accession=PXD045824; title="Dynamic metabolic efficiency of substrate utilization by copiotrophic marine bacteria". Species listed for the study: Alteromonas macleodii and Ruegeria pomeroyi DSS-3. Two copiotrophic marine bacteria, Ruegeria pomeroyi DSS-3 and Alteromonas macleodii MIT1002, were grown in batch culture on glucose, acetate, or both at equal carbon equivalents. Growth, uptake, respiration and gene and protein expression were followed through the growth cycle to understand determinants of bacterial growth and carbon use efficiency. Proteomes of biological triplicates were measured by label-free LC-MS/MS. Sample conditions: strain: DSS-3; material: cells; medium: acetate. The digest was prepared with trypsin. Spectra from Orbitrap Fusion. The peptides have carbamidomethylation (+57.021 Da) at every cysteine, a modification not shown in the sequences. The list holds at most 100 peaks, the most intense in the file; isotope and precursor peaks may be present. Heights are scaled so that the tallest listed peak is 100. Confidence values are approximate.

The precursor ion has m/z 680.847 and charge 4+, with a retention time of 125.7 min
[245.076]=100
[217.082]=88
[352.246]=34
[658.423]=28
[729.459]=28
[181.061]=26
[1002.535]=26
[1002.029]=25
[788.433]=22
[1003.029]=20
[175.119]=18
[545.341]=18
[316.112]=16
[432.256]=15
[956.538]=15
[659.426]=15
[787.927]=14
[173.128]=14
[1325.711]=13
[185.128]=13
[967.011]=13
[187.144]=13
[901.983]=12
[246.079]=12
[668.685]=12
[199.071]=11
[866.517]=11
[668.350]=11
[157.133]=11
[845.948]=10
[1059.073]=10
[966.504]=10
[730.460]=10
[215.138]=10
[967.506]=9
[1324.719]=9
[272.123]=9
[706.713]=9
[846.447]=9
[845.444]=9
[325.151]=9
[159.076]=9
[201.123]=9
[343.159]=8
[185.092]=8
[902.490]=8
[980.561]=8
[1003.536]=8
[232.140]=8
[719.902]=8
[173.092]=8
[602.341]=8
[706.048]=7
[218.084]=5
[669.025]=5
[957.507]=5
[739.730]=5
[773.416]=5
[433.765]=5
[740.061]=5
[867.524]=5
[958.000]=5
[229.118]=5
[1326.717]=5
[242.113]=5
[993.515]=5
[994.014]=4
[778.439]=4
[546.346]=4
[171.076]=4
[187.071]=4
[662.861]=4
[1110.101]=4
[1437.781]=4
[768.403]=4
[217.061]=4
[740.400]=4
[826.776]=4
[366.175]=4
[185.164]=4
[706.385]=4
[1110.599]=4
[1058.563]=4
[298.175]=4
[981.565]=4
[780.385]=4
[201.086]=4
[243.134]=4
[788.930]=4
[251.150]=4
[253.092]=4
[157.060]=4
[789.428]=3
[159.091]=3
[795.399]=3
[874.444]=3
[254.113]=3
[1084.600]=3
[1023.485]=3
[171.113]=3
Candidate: DEASTTLAEIDHLCALNHALITVGR - 99%
Formula: C115H190N34O40S
Intensity explained: 76%
Source protein: Endonuclease GajA/Old nuclease/RecF-like AAA domain-containing protein (SPO1693, Q5LSS3)
Organism: Ruegeria pomeroyi
Observed mass: 2719.359 Da
Order not shown by the fragments: D1-E2, C14-L16, T22-V23
Ion assignments: y1 at 175.119 | y2 at 232.140 | y4 at 432.256 | y5 at 545.341 | y6 at 658.423 | y7 at 729.459 | y8 at 866.517 | y8^2+ at 433.765 | y9 at 980.561 | y12 at 1324.719 | y12^2+ at 662.861 | y13 at 1437.781 | y14^2+ at 787.927 | y15^2+ at 845.444 | y16^2+ at 901.983 | y17^2+ at 966.504 | y18^2+ at 1002.029 | y18^3+ at 668.350 | y19^2+ at 1058.563 | y19^3+ at 706.048 | y20^3+ at 739.730 | y21^3+ at 773.416 | b2 at 245.076 | b3 at 316.112 | y17-H2O^2+ at 957.507 | y18-NH3^2+ at 993.515 | a2 at 217.082 | internal LA-CO at 157.133 | internal AS at 159.076 | internal EA-CO at 173.092 | internal TV-CO at 173.128 | internal LA at 185.128 | internal TL-CO at 187.144 | internal EA at 201.086 | internal TV at 201.123 | internal TL at 215.138 | internal ID at 229.118 | internal EI at 243.134 | internal HL at 251.150 | internal DH at 253.092 | internal IDH at 366.175 | a2 M+1 at 218.084 | b2 M+1 at 246.079 | y5 M+1 at 546.346 | y6 M+1 at 659.426 | y18^3+ M+1 at 668.685 | y18^3+ M+2 at 669.025 | y19^3+ M+1 at 706.385 | y7 M+1 at 730.460 | y20^3+ M+1 at 740.061 | y20^3+ M+2 at 740.400 | y14^2+ M+1 at 788.433 | y14^2+ M+2 at 788.930 | y14^2+ M+3 at 789.428 | y15^2+ M+1 at 845.948 | y15^2+ M+2 at 846.447 | y8 M+1 at 867.524 | y16^2+ M+1 at 902.490 | y17^2+ M+1 at 967.011 | y17^2+ M+2 at 967.506 | y9 M+1 at 981.565 | y18-NH3^2+ M+1 at 994.014 | y18^2+ M+1 at 1002.535 | y18^2+ M+2 at 1003.029 | y18^2+ M+3 at 1003.536